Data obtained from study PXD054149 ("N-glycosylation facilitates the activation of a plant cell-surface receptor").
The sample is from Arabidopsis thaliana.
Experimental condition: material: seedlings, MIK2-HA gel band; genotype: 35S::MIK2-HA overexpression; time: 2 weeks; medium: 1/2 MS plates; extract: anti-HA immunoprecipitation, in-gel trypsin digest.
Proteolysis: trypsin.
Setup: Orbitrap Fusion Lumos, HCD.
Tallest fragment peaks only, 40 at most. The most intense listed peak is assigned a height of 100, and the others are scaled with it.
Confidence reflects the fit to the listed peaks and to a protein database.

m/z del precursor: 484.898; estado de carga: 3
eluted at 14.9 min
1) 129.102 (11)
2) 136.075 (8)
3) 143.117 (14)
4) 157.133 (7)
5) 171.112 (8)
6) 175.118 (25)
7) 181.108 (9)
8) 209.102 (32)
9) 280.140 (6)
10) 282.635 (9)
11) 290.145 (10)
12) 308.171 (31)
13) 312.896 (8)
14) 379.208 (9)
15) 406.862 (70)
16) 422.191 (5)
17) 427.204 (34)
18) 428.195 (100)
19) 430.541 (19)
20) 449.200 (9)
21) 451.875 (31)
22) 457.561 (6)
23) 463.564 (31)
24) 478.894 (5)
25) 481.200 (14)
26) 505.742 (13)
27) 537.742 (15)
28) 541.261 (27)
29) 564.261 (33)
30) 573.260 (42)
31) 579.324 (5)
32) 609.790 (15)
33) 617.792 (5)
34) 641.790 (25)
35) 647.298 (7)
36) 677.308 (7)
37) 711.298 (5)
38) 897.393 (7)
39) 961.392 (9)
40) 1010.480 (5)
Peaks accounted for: y1 +R = 175.118, y2 +D = 290.145, y3 +H = 427.204, y4 +H = 564.261, y4 2+ = 282.635, y5 +M[Oxidation] = 711.298, y7 +SY = 961.392, y7 2+ = 481.200, y8 2+ +L = 537.742, y9 2+ +A = 573.260, y10 2+ +H = 641.790, y10 3+ = 428.195, y11 2+ +A = 677.308, y11 3+ = 451.875, b2 +VA = 171.112, b3 +H = 308.171, b4 +A = 379.208, b6 +LS = 579.324, y5-CH4SO = 647.298, y7-CH4SO = 897.393, y7-CH4SO 2+ = 449.200, y8-CH4SO = 1010.480, y8-CH4SO 2+ = 505.742, y9-CH4SO 2+ = 541.261, y10-CH4SO 2+ = 609.790, a2 = 143.117, p-CH4SO 3+ = 463.564, p-H2O 3+ = 478.894, int AH-CO = 181.108, int AH = 209.102, int AHA = 280.140, immonium Y = 136.075
Call: VAHALSYM[Oxidation]HHDR (0.99)
Formula: C62H93N21O18S
Monoisotopic mass: 1451.6728 Da
Bonds covered: 11 of 11
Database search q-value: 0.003
Observed mass: 1451.672 Da
Residues whose order the peaks leave open: none